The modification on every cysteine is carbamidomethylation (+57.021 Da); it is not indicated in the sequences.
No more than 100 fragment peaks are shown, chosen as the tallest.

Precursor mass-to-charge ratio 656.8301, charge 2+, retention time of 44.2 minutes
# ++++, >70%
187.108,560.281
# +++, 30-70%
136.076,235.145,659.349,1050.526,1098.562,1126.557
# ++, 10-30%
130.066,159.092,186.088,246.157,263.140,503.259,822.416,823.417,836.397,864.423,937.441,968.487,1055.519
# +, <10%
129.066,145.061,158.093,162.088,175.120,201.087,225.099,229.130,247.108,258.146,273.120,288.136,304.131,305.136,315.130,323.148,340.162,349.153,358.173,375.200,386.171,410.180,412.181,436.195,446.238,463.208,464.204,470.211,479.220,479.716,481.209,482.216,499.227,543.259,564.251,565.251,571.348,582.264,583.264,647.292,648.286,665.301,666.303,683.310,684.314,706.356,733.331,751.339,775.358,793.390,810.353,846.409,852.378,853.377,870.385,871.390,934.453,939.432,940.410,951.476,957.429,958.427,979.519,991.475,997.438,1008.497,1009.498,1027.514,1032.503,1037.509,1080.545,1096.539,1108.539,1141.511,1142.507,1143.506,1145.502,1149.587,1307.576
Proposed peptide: YVLTGRYDSAPA
ID confidence: confident
Modifications: none
Elemental formula: C59H89N15O19
Calculated mass: 1311.6459 Da
Precursor error: -0.2 ppm
Intensity explained: 47%
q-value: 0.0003
Protein match: Streptavidin (P22629)
Position in protein: 78-89
Measured neutral mass: 1311.646 Da
Specificity: one end was not made by the enzyme
Marked peaks:
136.076 imm Y
187.108 y2
235.145 a2
258.146 y3
263.140 b2
836.397 y8
937.441 y9
968.487 b8
1037.509 b9-18
1050.526 y10
1055.519 b9
1098.562 a10
1108.539 b10-18
1126.557 b10
1149.587 y11

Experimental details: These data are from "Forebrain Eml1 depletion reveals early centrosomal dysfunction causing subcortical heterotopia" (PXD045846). The sample was obtained from Mus musculus. The study maps the proximity interactome of EML1, a gene linked to subcortical heterotopia, and how it changes with the heterotopia-associated T243A mutation. Neuro2A cells expressing BioID-tagged wild-type EML1 or EML1 T243A, or untransfected control cells, were labelled with biotin, and biotinylated proteins were enriched on streptavidin and identified by LC-MS/MS in three independent sets. Neuro2A cells transfected with BioID constructs, biotin (0.05 mM) overnight, lysis, streptavidin bead enrichment, on-bead reduction, alkylation and trypsin digestion, C18 StageTip cleanup, LC-MS/MS on Q Exactive. Proteins were proteolysed with trypsin. Instrument = Q Exactive; fragmentation = HCD.